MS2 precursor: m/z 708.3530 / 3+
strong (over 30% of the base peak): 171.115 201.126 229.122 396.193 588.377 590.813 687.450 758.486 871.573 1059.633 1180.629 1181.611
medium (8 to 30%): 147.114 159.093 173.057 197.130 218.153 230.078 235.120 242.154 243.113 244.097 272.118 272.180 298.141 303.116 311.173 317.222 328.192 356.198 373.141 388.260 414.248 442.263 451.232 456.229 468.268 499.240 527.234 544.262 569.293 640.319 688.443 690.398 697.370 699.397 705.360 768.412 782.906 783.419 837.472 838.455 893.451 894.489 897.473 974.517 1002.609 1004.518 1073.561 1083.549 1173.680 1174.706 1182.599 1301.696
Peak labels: {"y4": 456.229, "y6": 697.370, "y7": 768.412, "y8": 897.473, "y10": 1083.549, "y11": 1180.629, "y11++": 590.813, "y15++": 782.906, "y19++": 1004.518, "b2": 173.057, "b3": 244.097, "b4": 373.141, "immonium W": 159.093}
Sequence: DGAEWGVDLPSVEAQLGSHR
Confidence in the match: 90%
Chemical formula: C91H139N27O32 | Calculated mass: 2122.0079 Da | Intensity explained: 20% | Backbone bonds with an ion: 11 of 19 | Source protein: Plectin (PLEC, Q15149) | Protein positions: 677-696 | Observed mass: 2122.037 Da | Order not fixed by the main ion series: G6-L9, S11-V12, Q15-L16, G17-R20

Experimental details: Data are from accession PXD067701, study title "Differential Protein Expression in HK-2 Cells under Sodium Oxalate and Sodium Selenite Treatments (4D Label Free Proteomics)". The sample under study is from Homo sapiens. The sample: strain: HK-2; material: cells. Digestion of the proteins employed trypsin. The mass spectrometer used was Q Exactive, with HCD as the fragmentation method.